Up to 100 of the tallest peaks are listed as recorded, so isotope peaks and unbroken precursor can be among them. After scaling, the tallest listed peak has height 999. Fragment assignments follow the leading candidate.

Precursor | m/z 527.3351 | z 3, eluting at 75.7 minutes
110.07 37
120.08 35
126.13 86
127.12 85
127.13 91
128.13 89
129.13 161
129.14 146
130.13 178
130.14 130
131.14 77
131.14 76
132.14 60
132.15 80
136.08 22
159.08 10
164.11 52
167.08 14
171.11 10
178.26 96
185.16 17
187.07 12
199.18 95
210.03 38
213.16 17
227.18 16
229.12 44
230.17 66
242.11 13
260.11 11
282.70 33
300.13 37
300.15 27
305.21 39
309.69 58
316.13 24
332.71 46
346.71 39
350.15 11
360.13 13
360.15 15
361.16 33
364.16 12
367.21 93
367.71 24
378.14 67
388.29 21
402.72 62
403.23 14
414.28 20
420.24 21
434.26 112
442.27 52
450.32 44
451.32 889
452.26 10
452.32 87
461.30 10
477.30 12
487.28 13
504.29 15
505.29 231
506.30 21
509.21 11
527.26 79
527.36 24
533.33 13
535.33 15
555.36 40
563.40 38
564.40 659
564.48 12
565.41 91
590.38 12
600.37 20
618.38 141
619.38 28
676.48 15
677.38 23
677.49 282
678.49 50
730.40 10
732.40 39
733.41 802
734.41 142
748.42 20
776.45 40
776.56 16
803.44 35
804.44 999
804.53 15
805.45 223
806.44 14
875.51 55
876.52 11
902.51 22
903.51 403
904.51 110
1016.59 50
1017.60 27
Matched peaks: 451.32 (y1 +K[+304.2071]) | 564.40 (y2 +I) | 282.70 (y2^2+) | 677.49 (y3 +L) | 776.56 (y4 +V) | 434.26 (b1 +[+304.2071]-E) | 505.29 (b2 +A) | 618.38 (b3 +L) | 733.41 (b4 +D) | 804.44 (b5 +A) | 903.51 (b6 +V) | 1016.59 (b7 +L) | 487.28 (b2-H2O) | 600.37 (b3-H2O) | 477.30 (a2) | 590.38 (a3) | 776.45 (a5) | 875.51 (a6) | 159.08 (internal DA-CO) | 171.11 (internal AV) | 185.16 (internal VL-CO) | 187.07 (internal DA) | 199.18 (internal LI-CO) | 213.16 (internal VL) | 227.18 (internal LI) | 229.12 (internal LD) | 300.15 (internal ALD) | 305.21 (tag ion) | 126.13 (reporter ion) | 127.12 (reporter ion) | 127.13 (reporter ion) | 128.13 (reporter ion) | 129.13 (reporter ion) | 129.14 (reporter ion) | 130.13 (reporter ion) | 130.14 (reporter ion) | 131.14 (reporter ion) | 131.14 (reporter ion) | 132.14 (reporter ion) | 132.15 (reporter ion) | 452.32 (y1 isotope) | 506.30 (b2 isotope) | 565.41 (y2 isotope) | 619.38 (b3 isotope) | 678.49 (y3 isotope) | 734.41 (b4 isotope) | 805.45 (b5 isotope) | 806.44 (b5 2nd isotope) | 876.52 (a6 isotope) | 904.51 (b6 isotope) | 1017.60 (b7 isotope)
Call: [+304.2071]-EALDAVLIK[+304.2071]
Assignment confidence: 0.99
Modified residues: a TMTpro tag on the N-terminus and a TMTpro tag on K9 | Molecular formula: C60[13C]14H128N12[15N]4O20 | Explained intensity: 82% | Bond coverage: 8 of 8 | Protein: Phosphorylase b kinase regulatory subunit alpha, skeletal muscle isoform (Phka1, P18826) | Protein positions: 353-361 | Taxon: Mus musculus | Observed mass: 1578.983 Da | Residues whose order the peaks leave open: none

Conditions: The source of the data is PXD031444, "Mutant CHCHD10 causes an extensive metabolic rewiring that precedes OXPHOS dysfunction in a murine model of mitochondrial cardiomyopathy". The specimen is from Mus musculus. The peptides come from proteins digested with trypsin. The fragmentation method was HCD, and the measurements were made on Orbitrap Fusion Lumos.